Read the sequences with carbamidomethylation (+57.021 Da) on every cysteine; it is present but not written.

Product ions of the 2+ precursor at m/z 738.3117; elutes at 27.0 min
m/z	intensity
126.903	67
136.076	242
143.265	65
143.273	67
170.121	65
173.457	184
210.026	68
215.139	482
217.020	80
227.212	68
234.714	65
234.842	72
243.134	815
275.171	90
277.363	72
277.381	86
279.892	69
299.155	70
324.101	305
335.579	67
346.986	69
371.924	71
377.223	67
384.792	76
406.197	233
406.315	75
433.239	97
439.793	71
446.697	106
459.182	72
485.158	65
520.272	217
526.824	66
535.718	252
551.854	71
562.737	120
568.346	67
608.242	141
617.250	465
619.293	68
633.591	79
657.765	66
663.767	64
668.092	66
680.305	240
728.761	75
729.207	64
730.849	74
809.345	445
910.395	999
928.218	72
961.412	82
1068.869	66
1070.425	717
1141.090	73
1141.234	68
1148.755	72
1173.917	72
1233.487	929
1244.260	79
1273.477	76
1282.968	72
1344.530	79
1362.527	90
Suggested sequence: LEYCTECSGTGAK
Reliability: very high
Mods: only the fixed ones
Monoisotopic mass: 1474.6068 Da
Error: +1.4 ppm
Cleavages seen: 9 of 12
Observed mass: 1474.609 Da
Peak assignments:
136.076  imm Y
215.139  a2
243.134  b2
275.171  y3
324.101  internal YC
406.197  b3
433.239  y5
446.697  y9-H2O^2
520.272  y6
535.718  y10^2
608.242  y11-H2O^2
617.250  y11^2
680.305  y7
809.345  y8
910.395  y9
1070.425  y10
1233.487  y11
1344.530  y12-H2O
1362.527  y12

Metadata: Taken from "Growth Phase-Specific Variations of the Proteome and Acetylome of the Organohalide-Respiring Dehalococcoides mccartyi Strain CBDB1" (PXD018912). organism=Dehalococcoides mccartyi CBDB1. Conditions of this sample: strain: CBDB1; material: cells; medium: carbonate-buffered synthetic medium with acetate, hydrogen and 1,2,3-trichlorobenzene. The digest was prepared with trypsin.